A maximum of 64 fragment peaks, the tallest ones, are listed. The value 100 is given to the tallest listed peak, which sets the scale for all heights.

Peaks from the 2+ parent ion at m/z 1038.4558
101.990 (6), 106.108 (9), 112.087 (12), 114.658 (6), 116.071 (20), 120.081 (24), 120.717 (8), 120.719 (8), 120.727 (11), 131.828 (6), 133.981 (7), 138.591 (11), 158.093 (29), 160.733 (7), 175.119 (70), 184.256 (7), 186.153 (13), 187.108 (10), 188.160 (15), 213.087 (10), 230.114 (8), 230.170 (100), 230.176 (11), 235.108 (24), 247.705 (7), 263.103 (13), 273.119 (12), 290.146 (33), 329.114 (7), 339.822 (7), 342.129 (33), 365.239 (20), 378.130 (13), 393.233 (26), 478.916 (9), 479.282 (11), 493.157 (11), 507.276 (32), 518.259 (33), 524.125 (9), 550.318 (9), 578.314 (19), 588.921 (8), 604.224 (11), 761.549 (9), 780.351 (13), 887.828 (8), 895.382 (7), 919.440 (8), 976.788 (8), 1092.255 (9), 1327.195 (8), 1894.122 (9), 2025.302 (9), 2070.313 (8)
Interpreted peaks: y1 +R at 175.119 | y2 +D at 290.146 | y4 +VE at 518.259 | y6 +FD at 780.351 | y7 +D at 895.382 | b1 +[TMT6plex]-Y at 393.233 | b2 +N at 507.276 | b3 +A at 578.314 | b6 +PED at 919.440 | y1-NH3 at 158.093 | y2-NH3 at 273.119 | a1 at 365.239 | a2 at 479.282 | a3 at 550.318 | int. DF-CO at 235.108 | int. DF at 263.103 | int. PED at 342.129 | int. DFD at 378.130 | int. DFDD at 493.157 | int. PEDFD at 604.224 | imm. R-NH3 at 112.087 | imm. F at 120.081 | cleaved tag at 230.170
Best match: [TMT6plex]-YNAPEDFDDFDVEDR, probability 0.99
Molecular formula: C88[13C]4H127N20[15N]O34; Error: +0.6 ppm; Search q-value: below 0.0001; Precursor neutral mass: 2074.897 Da; Order not shown by the fragments: P4-D6, F7-D8, F10-D11, V12-E13

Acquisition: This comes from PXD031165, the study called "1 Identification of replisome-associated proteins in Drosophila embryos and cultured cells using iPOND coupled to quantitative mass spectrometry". Material from Drosophila melanogaster was analysed. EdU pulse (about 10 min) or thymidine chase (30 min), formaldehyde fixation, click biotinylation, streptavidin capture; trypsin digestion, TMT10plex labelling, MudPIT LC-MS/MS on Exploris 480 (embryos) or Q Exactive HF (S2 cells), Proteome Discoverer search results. Sample details: material: whole embryos; time: 3-5 h after egg laying (post-MZT); extract: iPOND streptavidin pull-down of EdU-labelled nascent chromatin; multiplexed conditions: EdU pulse and thymidine chase replicates. enzyme=trypsin. The experiment used HCD for fragmentation.